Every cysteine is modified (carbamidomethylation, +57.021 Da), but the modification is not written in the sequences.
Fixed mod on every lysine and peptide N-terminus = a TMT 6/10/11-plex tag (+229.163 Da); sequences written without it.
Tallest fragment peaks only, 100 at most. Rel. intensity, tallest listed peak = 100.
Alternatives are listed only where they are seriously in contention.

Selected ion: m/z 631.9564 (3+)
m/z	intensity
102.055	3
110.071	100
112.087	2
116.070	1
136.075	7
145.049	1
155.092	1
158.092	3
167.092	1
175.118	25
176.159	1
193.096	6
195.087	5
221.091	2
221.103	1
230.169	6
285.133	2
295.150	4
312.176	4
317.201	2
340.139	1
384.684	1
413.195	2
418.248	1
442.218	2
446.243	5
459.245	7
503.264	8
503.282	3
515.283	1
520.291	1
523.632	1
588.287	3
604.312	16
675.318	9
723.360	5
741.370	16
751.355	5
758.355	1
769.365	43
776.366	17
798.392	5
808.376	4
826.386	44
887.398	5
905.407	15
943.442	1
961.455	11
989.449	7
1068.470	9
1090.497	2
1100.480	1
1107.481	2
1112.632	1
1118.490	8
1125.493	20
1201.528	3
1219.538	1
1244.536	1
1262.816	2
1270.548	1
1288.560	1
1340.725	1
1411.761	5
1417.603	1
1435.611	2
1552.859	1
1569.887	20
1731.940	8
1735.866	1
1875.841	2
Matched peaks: y1 +R at 175.118, y2 +H at 312.176, y3 +F at 459.245, y4 +E at 588.287, y5 +S at 675.318, y6 +T at 776.366, y7 +E at 905.407, y8 +Y at 1068.470, y9 +G at 1125.493, b1 +S at 317.201, b2 +E at 446.243, b3 +G at 503.264, b5 +EH at 769.365, b6 +G at 826.386, b7 +Y at 989.449, b8 +E at 1118.490, b9 +T at 1219.538, b11 +SE at 1435.611, y1-NH3 at 158.092, y2-NH3 at 295.150, y3-NH3 at 442.218, y6-H2O at 758.355, y7-H2O at 887.398, y9-H2O at 1107.481, y10-H2O at 1244.536, b5-H2O at 751.355, b6-H2O at 808.376, b8-H2O at 1100.480, b9-H2O at 1201.528, b10-H2O at 1288.560, b11-H2O at 1417.603, a2 at 418.248, a5 at 741.370, a6 at 798.392, a7 at 961.455, a8 at 1090.497, internal HG-CO at 167.092, internal GY-CO at 193.096, internal HG at 195.087, internal GY at 221.091, internal FH at 285.133, E immonium at 102.055, H immonium at 110.071, R-NH3 immonium at 112.087, Y immonium at 136.075, cleaved tag at 230.169
Potential peptides:
1. SEGEHGYETSEFHR (prob. 0.99)
Elemental formula: C78[13C]4H117N22[15N]O29
Monoisotopic mass: 1892.8492 Da
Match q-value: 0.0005
Taxon: Nematostella vectensis
Stretches of unproven order: E4-H5

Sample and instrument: The specimen is from Nematostella vectensis. Recorded for this sample: material: decellularized mesoglea (extracellular matrix). Proteolytic enzyme: trypsin. Spectrometer: Q Exactive.